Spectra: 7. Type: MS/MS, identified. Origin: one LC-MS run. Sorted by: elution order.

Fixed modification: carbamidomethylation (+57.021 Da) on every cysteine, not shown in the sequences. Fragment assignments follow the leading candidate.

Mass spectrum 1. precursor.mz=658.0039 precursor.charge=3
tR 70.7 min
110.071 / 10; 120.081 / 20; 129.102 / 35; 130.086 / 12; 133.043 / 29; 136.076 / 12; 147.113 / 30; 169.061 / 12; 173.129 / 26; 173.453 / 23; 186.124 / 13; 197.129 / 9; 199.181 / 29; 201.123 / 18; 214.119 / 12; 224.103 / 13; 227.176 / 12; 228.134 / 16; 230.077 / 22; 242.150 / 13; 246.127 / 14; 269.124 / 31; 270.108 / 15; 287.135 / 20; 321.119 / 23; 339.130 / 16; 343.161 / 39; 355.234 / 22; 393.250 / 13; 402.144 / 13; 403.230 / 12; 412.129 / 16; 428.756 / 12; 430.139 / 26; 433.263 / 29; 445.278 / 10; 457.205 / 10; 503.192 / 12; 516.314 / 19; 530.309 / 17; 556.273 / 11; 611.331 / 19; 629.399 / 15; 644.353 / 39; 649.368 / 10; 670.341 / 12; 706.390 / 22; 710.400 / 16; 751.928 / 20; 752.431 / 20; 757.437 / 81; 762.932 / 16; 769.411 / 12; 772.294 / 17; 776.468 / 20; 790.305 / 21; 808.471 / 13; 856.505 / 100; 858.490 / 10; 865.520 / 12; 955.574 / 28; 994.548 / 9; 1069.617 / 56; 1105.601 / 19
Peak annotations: 147.113: y(1), 393.250: y(3), 197.129: y(3)^2, 530.309: y(4), 644.353: y(5), 757.437: y(6), 856.505: y(7), 428.756: y(7)^2, 955.574: y(8), 1069.617: y(9), 649.368: y(11)^2, 706.390: y(12)^2, 762.932: y(13)^2, 790.305: b(7), 129.102: y(1)-H2O, 130.086: y(1)-NH3, 169.061: b(2)-H2O, 270.108: b(3)-H2O, 430.139: b(4)-H2O, 772.294: b(7)-H2O, 186.124: int(NV-CO), 214.119: int(NV), 228.134: int(LN), 230.077: int(ND), 343.161: int(LND), 457.205: int(NDIN), 503.192: int(CLND), 110.071: imm. H, 120.081: imm. F, 133.043: imm. C(cam)
Putative IDs:
1. EGTCLNDINVVINHFVK, probability 0.99

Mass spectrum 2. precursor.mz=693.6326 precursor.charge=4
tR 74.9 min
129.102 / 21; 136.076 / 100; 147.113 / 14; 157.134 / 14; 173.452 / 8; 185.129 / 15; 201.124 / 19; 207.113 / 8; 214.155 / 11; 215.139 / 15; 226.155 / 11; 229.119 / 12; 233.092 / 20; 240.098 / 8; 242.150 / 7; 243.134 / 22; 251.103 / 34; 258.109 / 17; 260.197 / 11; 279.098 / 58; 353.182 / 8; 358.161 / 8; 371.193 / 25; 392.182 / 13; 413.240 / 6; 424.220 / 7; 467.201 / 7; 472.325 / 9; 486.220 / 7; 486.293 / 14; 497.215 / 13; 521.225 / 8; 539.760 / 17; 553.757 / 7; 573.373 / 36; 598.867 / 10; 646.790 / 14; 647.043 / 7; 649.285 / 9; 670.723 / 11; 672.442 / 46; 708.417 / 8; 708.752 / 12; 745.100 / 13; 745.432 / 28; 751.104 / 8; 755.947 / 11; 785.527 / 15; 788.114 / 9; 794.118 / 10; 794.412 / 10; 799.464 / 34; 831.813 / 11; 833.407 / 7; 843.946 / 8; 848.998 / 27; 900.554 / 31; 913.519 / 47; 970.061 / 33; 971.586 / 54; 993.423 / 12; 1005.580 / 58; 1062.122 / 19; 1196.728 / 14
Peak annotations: 147.113: y(1), 260.197: y(2), 971.586: y(9), 486.293: y(9)^2, 1196.728: y(11), 598.867: y(11)^2, 755.947: y(14)^2, 799.464: y(15)^2, 848.998: y(16)^2, 913.519: y(17)^2, 970.061: y(18)^2, 647.043: y(18)^3, 1005.580: y(19)^2, 670.723: y(19)^3, 1062.122: y(20)^2, 708.417: y(20)^3, 751.104: y(21)^3, 794.118: y(22)^3, 831.813: y(23)^3, 279.098: b(2), 392.182: b(3), 521.225: b(4), 649.285: b(5), 833.407: b(7), 129.102: y(1)-H2O, 251.103: a(2), 157.134: int(IA-CO), 185.129: int(IA), 201.124: int(DL-CO), 214.155: int(QI-CO), 215.139: int(TI), 226.155: int(PK), 229.119: int(DL), 240.098: int(EQ-H2O), 242.150: int(QI), 243.134: int(LE), 258.109: int(EQ), 353.182: int(LEQ-H2O), 358.161: int(DLE), 371.193: int(LEQ), 413.240: int(AIEV), 486.220: int(DLEQ), 136.076: imm. Y, 708.752: y(20)^3+i
Putative IDs:
1. YDLEQIAIEVSGKEPKPSELATIIK, probability 0.99

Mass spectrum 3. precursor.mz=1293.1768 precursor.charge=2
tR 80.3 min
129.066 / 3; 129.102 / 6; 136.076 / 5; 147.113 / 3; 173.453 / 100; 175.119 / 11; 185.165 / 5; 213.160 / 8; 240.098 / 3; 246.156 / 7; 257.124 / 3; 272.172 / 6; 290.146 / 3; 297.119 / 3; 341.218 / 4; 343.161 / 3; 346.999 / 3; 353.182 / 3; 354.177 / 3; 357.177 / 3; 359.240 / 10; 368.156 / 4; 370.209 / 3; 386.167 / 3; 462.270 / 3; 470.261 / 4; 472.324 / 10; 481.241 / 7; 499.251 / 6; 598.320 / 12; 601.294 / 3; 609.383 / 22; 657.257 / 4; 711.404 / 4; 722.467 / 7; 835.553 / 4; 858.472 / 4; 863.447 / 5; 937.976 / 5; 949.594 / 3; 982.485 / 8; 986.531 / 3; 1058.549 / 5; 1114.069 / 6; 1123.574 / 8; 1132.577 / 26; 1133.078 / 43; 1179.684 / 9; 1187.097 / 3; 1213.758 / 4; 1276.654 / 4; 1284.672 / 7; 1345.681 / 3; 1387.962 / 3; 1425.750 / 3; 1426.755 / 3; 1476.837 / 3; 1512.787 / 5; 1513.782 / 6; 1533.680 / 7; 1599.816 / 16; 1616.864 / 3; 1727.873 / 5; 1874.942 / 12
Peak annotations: 175.119: y(1), 246.156: y(2), 359.240: y(3), 472.324: y(4), 609.383: y(5), 722.467: y(6), 835.553: y(7), 949.594: y(8), 1179.684: y(10), 1425.750: y(12), 1512.787: y(13), 1599.816: y(14), 1727.873: y(15), 1874.942: y(16), 937.976: y(16)^2, 1058.549: y(19)^2, 1187.097: y(21)^2, 213.160: b(2), 470.261: b(4), 598.320: b(6), 711.404: b(7), 858.472: b(8), 986.531: b(9), 185.165: a(2), 1284.672: p-NH3^2, 257.124: int(QGA), 341.218: int(NII), 357.177: int(VEQ), 370.209: int(QGAI), 386.167: int(EQGA), 1426.755: y(12)+i, 1513.782: y(13)+i
Putative IDs:
1. LVEQGAIFQSSMDTENIIHLIAR, probability 0.98

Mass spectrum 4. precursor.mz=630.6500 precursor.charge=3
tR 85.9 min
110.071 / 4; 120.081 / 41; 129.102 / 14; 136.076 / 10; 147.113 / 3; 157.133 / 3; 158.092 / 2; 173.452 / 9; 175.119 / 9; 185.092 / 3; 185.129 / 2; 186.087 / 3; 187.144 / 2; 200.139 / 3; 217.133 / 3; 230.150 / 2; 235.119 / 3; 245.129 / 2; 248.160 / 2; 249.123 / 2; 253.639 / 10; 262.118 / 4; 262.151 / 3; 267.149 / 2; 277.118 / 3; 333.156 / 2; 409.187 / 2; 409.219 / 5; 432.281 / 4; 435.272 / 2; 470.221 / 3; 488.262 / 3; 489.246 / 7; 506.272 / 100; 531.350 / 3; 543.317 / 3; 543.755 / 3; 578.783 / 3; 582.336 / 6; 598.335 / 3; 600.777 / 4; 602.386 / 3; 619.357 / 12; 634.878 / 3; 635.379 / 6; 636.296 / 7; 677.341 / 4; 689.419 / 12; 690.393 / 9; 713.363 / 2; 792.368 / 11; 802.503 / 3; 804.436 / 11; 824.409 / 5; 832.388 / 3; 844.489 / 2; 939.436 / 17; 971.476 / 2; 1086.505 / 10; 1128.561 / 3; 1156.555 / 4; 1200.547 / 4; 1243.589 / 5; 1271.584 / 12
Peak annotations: 175.119: y(1), 262.151: y(2), 409.219: y(3), 506.272: y(4), 253.639: y(4)^2, 619.357: y(5), 690.393: y(6), 804.436: y(7), 792.368: b(6), 939.436: b(7), 470.221: b(7)^2, 1086.505: b(8), 543.755: b(8)^2, 1200.547: b(9), 600.777: b(9)^2, 1271.584: b(10), 636.296: b(10)^2, 158.092: y(1)-NH3, 488.262: y(4)-H2O, 489.246: y(4)-NH3, 185.092: a(2), 1243.589: a(10), 157.133: int(AI-CO), 185.129: int(AI), 186.087: int(NA), 217.133: int(PF-CO), 245.129: int(PF), 249.123: int(FE-CO), 262.118: int(FN), 277.118: int(FE), 333.156: int(FNA), 409.187: int(FFN), 677.341: int(PFRFE), 824.409: int(PFRFEF), 120.081: imm. F
Putative IDs:
1. DPFRFEFFNAIPFSR, probability 0.99

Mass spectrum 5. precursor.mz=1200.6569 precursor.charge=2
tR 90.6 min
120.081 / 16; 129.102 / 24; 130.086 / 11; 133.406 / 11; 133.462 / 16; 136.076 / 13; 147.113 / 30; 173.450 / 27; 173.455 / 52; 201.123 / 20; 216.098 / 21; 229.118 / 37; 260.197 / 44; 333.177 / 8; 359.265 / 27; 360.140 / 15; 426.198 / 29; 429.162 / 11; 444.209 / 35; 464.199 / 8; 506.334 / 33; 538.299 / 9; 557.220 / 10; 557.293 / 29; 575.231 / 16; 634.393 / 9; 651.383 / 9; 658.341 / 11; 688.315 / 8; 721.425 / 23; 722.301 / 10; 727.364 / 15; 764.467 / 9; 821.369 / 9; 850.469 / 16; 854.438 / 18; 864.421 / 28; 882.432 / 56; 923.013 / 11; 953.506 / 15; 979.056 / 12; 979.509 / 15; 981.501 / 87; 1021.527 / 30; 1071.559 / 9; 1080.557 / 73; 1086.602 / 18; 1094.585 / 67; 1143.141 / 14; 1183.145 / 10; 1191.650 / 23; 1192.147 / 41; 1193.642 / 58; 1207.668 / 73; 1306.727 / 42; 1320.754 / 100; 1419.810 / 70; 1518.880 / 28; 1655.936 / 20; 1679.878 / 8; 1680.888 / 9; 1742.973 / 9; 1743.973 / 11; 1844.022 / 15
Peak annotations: 147.113: y(1), 260.197: y(2), 359.265: y(3), 506.334: y(4), 634.393: y(5), 721.425: y(6), 850.469: y(7), 979.509: y(8), 1080.557: y(9), 1193.642: y(10), 1306.727: y(11), 1419.810: y(12), 1518.880: y(13), 1655.936: y(14), 1742.973: y(15), 1844.022: y(16), 979.056: y(17)^2, 1086.602: y(19)^2, 1143.141: y(20)^2, 229.118: b(2), 444.209: b(4), 557.293: b(5), 658.341: b(6), 882.432: b(8), 981.501: b(9), 1094.585: b(10), 1207.668: b(11), 1320.754: b(12), 1679.878: b(15), 1021.527: b(18)^2, 129.102: y(1)-H2O, 130.086: y(1)-NH3, 426.198: b(4)-H2O, 727.364: b(7)-H2O, 864.421: b(8)-H2O, 201.123: a(2), 854.438: a(8), 953.506: a(9), 1191.650: p-H2O^2, 1192.147: p-NH3^2, 216.098: int(SQ), 360.140: int(TEE), 120.081: imm. F, 1680.888: b(15)+i, 1743.973: y(15)+i
Putative IDs:
1. DLSQITSHVLLITEESQFVIK, probability 0.99

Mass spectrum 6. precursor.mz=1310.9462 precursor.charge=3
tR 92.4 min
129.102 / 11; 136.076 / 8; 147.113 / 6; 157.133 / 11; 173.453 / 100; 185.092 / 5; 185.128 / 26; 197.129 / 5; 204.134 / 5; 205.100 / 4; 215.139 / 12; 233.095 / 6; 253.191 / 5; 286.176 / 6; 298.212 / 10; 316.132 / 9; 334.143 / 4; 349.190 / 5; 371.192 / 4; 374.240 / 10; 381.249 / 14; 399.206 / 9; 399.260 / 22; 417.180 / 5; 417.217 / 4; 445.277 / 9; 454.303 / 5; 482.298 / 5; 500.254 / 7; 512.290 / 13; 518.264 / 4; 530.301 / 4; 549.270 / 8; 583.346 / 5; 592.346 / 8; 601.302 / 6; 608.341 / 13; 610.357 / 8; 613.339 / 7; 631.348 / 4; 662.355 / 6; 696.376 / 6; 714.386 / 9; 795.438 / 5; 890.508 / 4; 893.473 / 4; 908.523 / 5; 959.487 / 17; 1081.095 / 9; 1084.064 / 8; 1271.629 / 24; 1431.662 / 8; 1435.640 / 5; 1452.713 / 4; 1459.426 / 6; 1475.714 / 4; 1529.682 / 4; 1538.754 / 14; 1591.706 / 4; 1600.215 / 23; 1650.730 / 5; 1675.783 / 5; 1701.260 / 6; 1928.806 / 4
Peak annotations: 147.113: y(1), 349.190: y(3), 549.270: y(5), 662.355: y(6), 959.487: y(9), 1271.629: y(12), 1431.662: y(13), 1675.783: y(15), 1435.640: y(24)^2, 1600.215: y(27)^2, 1650.730: y(28)^2, 1701.260: y(29)^2, 185.128: b(2), 298.212: b(3), 399.260: b(4), 530.301: b(5), 631.348: b(6), 129.102: y(1)-H2O, 1591.706: y(27)-NH3^2, 381.249: b(4)-H2O, 512.290: b(5)-H2O, 613.339: b(6)-H2O, 714.386: b(7)-H2O, 157.133: a(2), 197.129: int(IT-H2O), 205.100: int(TM-CO), 215.139: int(IT), 233.095: int(TM), 316.132: int(TMT-H2O), 334.143: int(TMT), 136.076: imm. Y
Putative IDs:
1. ALITMTTPTMYEFFNDHEILMCPNTPEALAEAMK, probability 0.90

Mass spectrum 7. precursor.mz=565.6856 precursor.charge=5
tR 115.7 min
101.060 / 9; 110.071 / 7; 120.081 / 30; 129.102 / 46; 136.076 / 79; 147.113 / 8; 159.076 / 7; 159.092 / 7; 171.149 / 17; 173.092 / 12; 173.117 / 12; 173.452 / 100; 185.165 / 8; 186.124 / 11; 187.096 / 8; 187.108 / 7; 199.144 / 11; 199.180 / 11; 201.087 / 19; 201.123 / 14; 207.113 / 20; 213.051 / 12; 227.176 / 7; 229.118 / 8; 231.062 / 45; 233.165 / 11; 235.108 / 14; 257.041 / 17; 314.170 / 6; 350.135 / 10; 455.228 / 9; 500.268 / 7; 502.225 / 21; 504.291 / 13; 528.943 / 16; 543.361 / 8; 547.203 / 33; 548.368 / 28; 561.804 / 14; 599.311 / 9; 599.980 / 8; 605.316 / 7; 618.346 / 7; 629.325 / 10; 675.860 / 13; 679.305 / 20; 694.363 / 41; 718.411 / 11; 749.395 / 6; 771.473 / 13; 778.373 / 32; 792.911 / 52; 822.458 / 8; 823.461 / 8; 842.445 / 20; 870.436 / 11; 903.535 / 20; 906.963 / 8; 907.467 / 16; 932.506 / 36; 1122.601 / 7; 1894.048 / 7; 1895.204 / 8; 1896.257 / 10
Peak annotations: 694.363: y(6), 822.458: y(7), 504.291: y(9)^2, 1122.601: y(10), 561.804: y(10)^2, 618.346: y(11)^2, 675.860: y(12)^2, 749.395: y(13)^2, 792.911: y(14)^2, 528.943: y(14)^3, 842.445: y(15)^2, 906.963: y(16)^2, 159.076: b(2), 679.305: b(6), 778.373: b(7), 350.135: int(SFD), 110.071: imm. H, 120.081: imm. F, 136.076: imm. Y, 823.461: y(7)+i, 907.467: y(16)^2+i
Putative IDs:
1. SAKYDNVYAEVSFDIDGKKPGHVER, probability 0.99

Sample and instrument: Organisms in this study: Sulfurospirillum multivorans and Sulfurospirillum cavolei NBRC 109482. Proteomics of Sulfurospirillum multivorans and Sulfurospirillum cavolei to study fermentative hydrogen production. Cells were grown on pyruvate alone (fermentation) or pyruvate with fumarate as electron acceptor (respiration), and their proteomes were compared to identify the hydrogenase and enzymes involved in fermentation. The sample: material: cells; extract: crude extract, short SDS gel cleanup. Proteins were cut into peptides with trypsin. Note that the data were acquired on Orbitrap Fusion with HCD fragmentation.